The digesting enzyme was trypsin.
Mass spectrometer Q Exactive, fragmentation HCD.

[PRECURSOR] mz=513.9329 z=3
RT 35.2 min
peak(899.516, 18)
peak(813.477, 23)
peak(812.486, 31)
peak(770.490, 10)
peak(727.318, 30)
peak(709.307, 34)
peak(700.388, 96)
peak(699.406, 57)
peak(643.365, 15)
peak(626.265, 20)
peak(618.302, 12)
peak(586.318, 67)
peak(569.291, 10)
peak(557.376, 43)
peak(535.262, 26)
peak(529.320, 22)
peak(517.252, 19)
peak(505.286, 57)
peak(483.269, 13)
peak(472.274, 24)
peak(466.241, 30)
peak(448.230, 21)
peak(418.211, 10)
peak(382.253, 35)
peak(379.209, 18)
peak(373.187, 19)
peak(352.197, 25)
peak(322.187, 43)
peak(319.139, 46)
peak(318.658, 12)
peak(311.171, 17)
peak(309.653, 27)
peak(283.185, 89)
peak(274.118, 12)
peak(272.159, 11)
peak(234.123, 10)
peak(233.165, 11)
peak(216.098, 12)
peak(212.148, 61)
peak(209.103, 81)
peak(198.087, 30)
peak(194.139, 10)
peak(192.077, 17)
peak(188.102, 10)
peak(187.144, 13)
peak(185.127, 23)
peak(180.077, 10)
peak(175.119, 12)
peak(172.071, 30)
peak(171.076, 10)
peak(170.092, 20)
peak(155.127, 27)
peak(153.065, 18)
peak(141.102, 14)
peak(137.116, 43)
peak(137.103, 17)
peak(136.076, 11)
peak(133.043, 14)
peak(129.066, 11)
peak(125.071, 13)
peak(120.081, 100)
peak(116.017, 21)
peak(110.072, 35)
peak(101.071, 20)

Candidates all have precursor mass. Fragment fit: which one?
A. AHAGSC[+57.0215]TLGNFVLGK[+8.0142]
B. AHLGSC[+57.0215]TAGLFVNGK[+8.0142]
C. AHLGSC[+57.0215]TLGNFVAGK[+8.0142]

C fits best. In terms of matched b and y ions, the counts are 3 for A, 9 for B and 14 for C.

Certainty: 99%
Marked peaks:
120.08,immonium F
700.39,y7
283.19,y3
209.10,b2
212.15,y2
319.14,GNF internal
137.12,y1-H2O
322.19,b3
382.25,y4
110.07,immonium H
709.31,b7-H2O
466.24,b5
172.07,GN internal
727.32,b7
155.13,y1
813.48,y8
529.32,y5
448.23,b5-H2O
626.27,b6
101.07,AG-CO internal
379.21,b4
643.37,y6
133.04,immonium C(cam)
129.07,AG internal
272.16,TLG internal
194.14,y2-H2O
418.21,GNFV internal